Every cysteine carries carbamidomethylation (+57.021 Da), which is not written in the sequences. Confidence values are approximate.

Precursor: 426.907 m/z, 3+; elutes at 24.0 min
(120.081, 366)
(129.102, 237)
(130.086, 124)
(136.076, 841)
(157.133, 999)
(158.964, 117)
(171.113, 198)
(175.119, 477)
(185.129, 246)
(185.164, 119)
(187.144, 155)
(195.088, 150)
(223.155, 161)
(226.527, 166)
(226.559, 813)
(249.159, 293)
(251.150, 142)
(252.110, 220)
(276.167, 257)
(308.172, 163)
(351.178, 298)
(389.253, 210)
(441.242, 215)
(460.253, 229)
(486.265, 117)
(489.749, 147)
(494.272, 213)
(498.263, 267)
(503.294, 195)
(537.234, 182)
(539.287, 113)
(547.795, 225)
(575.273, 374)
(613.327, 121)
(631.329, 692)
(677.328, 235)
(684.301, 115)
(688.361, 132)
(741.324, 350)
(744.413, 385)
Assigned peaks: 175.119 is y1 +R, 494.272 is y4 +TFA, 631.329 is y5 +H, 744.413 is y6 +L, 441.242 is y7++ +H, 498.263 is y8++ +N, 547.795 is y9++ +V, 185.129 is b2 +AL, 613.327 is y5-H2O, 489.749 is y8-NH3++, 539.287 is y9-NH3++, 157.133 is a2, 223.155 is int HL-CO, 251.150 is int HL, 252.110 is int NH, 351.178 is int VNH, 120.081 is imm. F
First choice: ALVNHLHTFAR
Confidence: 0.99
PTMs: none
Chemical formula: C58H91N19O14
Monoisotopic mass: 1277.6993 Da
Matched intensity: 48%
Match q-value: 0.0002
Source protein: Intradiol ring-cleavage dioxygenases domain-containing protein (FOMPIDRAFT_1123737, S8FNJ1)
Residues: 66-76
Precursor neutral mass: 1277.699 Da
Residues the ladder does not order: A1-L2, T8-A10

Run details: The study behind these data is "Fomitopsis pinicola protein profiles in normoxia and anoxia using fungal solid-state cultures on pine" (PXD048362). Organism(s): Fomitopsis pinicola. The sample was digested using trypsin. These spectra were measured on Orbitrap Exploris 480.